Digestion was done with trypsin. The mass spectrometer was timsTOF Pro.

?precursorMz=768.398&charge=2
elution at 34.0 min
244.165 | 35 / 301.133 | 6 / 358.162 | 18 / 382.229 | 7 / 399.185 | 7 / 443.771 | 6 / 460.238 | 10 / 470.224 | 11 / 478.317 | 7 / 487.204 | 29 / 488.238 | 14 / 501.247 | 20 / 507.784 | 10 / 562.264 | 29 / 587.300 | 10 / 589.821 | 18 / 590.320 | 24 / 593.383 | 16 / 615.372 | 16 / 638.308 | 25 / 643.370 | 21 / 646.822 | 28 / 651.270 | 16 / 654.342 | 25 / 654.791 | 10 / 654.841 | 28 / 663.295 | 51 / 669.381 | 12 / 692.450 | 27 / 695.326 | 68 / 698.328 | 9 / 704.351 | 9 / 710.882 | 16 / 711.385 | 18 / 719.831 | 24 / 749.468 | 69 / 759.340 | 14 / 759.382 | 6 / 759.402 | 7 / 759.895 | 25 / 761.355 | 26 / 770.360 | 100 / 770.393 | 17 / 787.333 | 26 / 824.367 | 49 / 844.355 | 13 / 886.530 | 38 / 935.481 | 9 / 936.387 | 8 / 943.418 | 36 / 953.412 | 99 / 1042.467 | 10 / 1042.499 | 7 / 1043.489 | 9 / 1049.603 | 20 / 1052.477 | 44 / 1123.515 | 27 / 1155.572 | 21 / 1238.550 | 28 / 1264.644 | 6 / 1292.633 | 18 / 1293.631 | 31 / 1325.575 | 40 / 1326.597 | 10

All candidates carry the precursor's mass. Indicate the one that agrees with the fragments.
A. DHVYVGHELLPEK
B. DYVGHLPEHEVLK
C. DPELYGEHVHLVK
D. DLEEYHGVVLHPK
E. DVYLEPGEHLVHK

D (DLEEYHGVVLHPK).

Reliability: 99%
Peak annotations:
y2: 244.17
b3: 358.16
y8++: 443.77
b4: 487.20
y10++: 589.82
y10++ M+1: 590.32
y5: 593.38
b11++: 646.82
y11++: 654.34
y11++ M+1: 654.84
y6: 692.45
y12++: 710.88
y12++ M+1: 711.39
y7: 749.47
precursor-H2O++: 759.38
precursor-NH3++: 759.90
b6: 787.33
b7: 844.36
y8: 886.53
b8: 943.42
b9: 1042.50
y9: 1049.60
b10: 1155.57
a11: 1264.64
b11: 1292.63